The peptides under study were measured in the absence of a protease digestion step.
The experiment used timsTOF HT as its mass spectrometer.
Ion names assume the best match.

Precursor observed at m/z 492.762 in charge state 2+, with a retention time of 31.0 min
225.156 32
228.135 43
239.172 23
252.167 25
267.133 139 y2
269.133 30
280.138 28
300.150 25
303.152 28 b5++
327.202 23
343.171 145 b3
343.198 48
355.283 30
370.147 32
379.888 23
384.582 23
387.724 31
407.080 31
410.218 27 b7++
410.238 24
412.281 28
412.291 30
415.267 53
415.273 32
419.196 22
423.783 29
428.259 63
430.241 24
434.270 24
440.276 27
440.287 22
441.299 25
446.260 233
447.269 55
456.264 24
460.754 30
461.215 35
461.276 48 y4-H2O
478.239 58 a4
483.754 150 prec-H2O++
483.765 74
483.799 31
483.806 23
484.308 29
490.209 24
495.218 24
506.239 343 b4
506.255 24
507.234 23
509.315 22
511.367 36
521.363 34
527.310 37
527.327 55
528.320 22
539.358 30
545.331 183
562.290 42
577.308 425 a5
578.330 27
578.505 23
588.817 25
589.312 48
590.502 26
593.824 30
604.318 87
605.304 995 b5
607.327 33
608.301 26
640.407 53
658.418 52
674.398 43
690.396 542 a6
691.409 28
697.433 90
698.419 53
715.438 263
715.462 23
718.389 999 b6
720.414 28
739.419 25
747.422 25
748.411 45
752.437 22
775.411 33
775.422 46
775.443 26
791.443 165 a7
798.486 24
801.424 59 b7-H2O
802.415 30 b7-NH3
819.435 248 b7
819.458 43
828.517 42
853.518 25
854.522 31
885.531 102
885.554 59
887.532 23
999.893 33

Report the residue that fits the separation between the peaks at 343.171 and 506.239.
For a gap of 163.068, the match is tyrosine (Y), with residue mass 163.063.

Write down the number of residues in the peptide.
Residue count: 8.

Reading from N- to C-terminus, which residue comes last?
F, that is, phenylalanine.

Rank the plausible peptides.
RGEYVLTF, fairly confident, 95%
Likely interfering peptide: VGLGLVKEGL [z=2] - b4 327.202, b5 440.287, y4 446.260, y5 545.331, y7 715.438, y8 828.517